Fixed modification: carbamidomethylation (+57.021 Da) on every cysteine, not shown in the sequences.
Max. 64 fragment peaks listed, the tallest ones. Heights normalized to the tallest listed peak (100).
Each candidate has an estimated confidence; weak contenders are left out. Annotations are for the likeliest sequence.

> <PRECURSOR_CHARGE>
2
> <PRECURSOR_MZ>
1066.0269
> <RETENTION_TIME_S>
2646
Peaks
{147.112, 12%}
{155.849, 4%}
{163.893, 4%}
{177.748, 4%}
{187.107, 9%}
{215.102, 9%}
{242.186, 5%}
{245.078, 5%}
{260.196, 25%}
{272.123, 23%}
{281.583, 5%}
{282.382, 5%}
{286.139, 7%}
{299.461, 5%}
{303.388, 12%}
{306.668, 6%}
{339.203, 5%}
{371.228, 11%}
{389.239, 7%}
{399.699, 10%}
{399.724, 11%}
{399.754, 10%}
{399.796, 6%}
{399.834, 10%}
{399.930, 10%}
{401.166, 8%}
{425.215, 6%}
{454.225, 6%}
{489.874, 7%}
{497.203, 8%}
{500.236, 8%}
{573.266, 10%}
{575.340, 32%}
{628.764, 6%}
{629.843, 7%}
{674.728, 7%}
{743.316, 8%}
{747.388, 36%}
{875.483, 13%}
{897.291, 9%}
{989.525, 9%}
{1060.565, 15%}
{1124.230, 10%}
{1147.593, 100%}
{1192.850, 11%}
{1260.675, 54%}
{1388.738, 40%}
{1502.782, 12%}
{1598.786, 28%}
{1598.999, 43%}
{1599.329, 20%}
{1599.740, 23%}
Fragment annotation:
y1 147.112
y2 260.196
y3 389.239
y5 575.340
y7 747.388
y8 875.483
y9 989.525
y10 1060.565
y11 1147.593
y12 1260.675
y14 1388.738
y15 1502.782
b2 215.102
b3 272.123
b5 500.236
b7 743.316
y2-18 242.186
y3-18 371.228
a2 187.107
internal DE 245.078
internal DGL 286.139
internal DGLD 401.166
Likeliest peptide: VDGLDENGALSANKGDSVELK
Reliability: high, 99%
PTMs: none
Formula: C88H147N25O36
Precursor error: -2.3 ppm
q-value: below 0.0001

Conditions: Origin (species): Schistosoma mansoni. Enzymatic digestion was performed using trypsin. MS/MS acquired on Q Exactive HF.